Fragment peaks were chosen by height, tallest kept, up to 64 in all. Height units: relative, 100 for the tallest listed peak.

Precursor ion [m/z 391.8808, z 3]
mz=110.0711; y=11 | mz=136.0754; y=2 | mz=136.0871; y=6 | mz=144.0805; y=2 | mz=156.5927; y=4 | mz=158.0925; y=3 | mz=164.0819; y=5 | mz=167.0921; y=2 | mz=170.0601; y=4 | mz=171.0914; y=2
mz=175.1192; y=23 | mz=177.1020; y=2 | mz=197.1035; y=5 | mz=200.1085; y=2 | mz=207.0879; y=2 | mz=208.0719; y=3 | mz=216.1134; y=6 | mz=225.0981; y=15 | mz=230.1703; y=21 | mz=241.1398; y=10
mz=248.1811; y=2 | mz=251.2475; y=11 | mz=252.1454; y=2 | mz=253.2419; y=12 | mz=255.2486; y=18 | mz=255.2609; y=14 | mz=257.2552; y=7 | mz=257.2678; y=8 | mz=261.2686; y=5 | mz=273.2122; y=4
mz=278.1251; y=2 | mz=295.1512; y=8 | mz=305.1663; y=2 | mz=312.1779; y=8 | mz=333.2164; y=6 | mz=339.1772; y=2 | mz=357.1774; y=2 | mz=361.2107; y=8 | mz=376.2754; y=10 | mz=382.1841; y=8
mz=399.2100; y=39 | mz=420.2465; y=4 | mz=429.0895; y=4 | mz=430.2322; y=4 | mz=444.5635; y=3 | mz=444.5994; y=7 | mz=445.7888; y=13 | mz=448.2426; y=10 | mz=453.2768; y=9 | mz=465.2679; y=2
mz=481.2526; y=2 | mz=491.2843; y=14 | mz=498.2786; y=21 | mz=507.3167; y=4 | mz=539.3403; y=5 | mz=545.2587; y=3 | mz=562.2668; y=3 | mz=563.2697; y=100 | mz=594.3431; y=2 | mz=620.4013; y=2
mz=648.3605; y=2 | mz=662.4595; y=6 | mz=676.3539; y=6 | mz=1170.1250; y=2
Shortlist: {"[TMT6plex]-MSDIVSHR": "99%"}
Elemental formula: C46[13C]4H85N14[15N]O15S
Calculated mass: 1172.6175 Da
Error: +2.6 ppm
Cleavages seen: 7 of 7
Taxon: Cyprinodon variegatus
Neutral mass: 1172.621 Da
Residues whose order the peaks leave open: none
Assignments: Imm-H 110.0711 | y2^2+ 156.5927 | y1-NH3 158.0925 | y1 175.1192 | internal SH-CO 197.1035 | y3^2+ 200.1085 | internal SH-H2O 207.0879 | internal SH 225.0981 | tag ion 230.1703 | y2-NH3 295.1512 | y2 312.1779 | a1 333.2164 | b1 361.2107 | y3-NH3 382.1841 | y3 399.2100 | a2 420.2465 | b2-H2O 430.2322 | b2 448.2426 | y4-NH3 481.2526 | y4 498.2786 | b3-H2O 545.2587 | b3 563.2697 | a4 648.3605 | b4 676.3539

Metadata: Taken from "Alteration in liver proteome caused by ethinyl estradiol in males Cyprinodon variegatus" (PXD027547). The sample derives from Cyprinodon variegatus. Recorded for this sample: run type: fraction series; material: liver; sex: male; TMT mix: 5 ethinyl estradiol 100 ng/L pools and 5 solvent control (DMSO) pools; time: 7 days exposure. Digestion was done with trypsin. Data were collected on LTQ Orbitrap Elite.